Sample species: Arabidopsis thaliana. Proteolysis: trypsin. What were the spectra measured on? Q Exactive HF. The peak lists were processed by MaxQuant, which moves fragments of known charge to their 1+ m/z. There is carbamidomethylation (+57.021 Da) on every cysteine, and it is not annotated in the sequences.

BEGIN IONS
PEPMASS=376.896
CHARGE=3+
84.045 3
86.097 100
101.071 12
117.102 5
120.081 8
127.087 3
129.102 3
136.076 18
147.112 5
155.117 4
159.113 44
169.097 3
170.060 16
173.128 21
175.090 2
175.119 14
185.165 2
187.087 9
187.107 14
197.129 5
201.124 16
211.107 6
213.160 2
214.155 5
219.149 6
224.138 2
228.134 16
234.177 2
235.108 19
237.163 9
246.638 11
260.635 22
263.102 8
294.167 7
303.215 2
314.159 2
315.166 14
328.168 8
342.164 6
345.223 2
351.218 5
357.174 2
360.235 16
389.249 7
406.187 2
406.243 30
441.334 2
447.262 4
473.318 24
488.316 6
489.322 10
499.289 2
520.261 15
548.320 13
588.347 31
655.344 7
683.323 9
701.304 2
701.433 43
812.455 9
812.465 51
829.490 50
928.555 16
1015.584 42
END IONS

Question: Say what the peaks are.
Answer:
mz,ion
175.119,y1
303.215,y2
360.235,y3
473.318,y4
237.163,y4 2+
588.347,y5
701.433,y6
351.218,y6 2+
829.490,y7
928.555,y8
1015.584,y9
201.124,b2
812.465,y7-NH3
406.243,y7-H2O 2+
499.289,y9-H2O 2+
173.128,a2
159.113,int SV-CO
169.097,int SV-H2O
187.107,int SV
228.134,int VQ
315.166,int SVQ
357.174,int QID
84.045,Q-NH3 immonium
86.097,L/I immonium
101.071,Q immonium

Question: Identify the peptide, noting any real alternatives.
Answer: LSVQIDLGKR
How sure: confident, 99%

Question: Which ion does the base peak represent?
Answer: m/z 86.097: L/I immonium, the immonium ion of leucine or isoleucine.